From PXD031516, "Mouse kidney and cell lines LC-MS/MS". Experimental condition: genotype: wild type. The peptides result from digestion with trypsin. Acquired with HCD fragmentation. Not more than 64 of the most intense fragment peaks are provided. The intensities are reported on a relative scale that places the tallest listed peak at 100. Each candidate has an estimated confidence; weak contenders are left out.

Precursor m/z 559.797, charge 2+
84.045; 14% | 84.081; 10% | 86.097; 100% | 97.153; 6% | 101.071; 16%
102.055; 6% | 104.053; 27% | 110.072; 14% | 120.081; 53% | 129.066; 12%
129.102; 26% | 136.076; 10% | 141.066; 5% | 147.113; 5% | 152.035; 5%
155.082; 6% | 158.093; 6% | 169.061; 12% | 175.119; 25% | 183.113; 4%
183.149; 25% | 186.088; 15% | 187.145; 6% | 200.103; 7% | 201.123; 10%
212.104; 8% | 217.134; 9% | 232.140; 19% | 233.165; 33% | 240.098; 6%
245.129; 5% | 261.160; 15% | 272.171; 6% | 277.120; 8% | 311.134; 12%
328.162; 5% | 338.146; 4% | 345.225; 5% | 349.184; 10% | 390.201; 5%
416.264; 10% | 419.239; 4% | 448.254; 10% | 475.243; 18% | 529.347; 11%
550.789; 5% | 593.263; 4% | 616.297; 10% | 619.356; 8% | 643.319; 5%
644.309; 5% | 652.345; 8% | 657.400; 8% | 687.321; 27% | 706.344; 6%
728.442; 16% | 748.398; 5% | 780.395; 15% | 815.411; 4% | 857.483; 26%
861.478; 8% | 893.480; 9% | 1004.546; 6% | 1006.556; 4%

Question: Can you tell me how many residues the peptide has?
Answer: It has 9 residues.

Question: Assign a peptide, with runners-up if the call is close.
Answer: QELESLFPR (prob. 0.99)

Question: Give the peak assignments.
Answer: imm(E-H2O) at 84.045; imm(L/I) at 86.097; a1+ at 101.071; imm(E) at 102.055; imm(F) at 120.081; y1-NH3+ at 158.093; y1+ at 175.119; b2-H2O+ at 240.098; y2+ at 272.171; y3+ at 419.239; precursor-H2O++ at 550.789; y5+ at 619.356; y6+ at 748.398; y7+ at 861.478
Likely interfering peptide: IFEAQIAGLR (2+), giving b2+ at 261.160; y3+ at 345.225; b3+ at 390.201; y4+ at 416.264; y5+ at 529.347; y6+ at 657.400; y7+ at 728.442; y8+ at 857.483; y9+ at 1004.546